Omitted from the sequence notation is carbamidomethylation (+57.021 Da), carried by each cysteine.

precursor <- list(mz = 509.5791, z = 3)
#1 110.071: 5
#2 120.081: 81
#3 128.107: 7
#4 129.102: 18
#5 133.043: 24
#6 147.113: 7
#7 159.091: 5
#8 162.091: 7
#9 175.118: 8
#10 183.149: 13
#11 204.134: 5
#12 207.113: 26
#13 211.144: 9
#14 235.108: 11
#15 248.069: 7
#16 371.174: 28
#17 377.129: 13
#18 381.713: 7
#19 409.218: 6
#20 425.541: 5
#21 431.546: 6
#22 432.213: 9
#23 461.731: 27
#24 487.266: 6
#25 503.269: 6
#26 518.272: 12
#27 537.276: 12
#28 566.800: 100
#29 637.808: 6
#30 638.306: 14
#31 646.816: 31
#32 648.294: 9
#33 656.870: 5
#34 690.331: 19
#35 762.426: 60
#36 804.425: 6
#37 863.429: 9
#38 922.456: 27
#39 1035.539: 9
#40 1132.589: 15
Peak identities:
566.800  y9^2+
120.081  imm F
762.426  y6
646.816  y10^2+
371.174  internal CPL
461.731  y7^2+
922.456  y7
207.113  a2
133.043  imm C(cam)
690.331  y11^2+
1132.589  y9
638.306  y10-17^2+
377.129  b3-18
183.149  internal PL-28
518.272  y8^2+
537.276  y4
235.108  b2
211.144  internal PL
1035.539  y8
175.118  y1
248.069  internal SC
381.713  y6^2+
431.546  y10^3+
637.808  y10-18^2+
409.218  y3
First choice: FSCPLCPKQFSR
Match confidence: confident, 99%
Alternative assignments: none in contention
Theoretical neutral mass: 1525.7170 Da | Backbone bonds with an ion: 9 of 11 | Residues whose order the peaks leave open: P7-K8, F10-S11

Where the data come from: Recorded for this sample: run type: standard. Dissociation method: HCD. Sample: chemically synthesised peptides.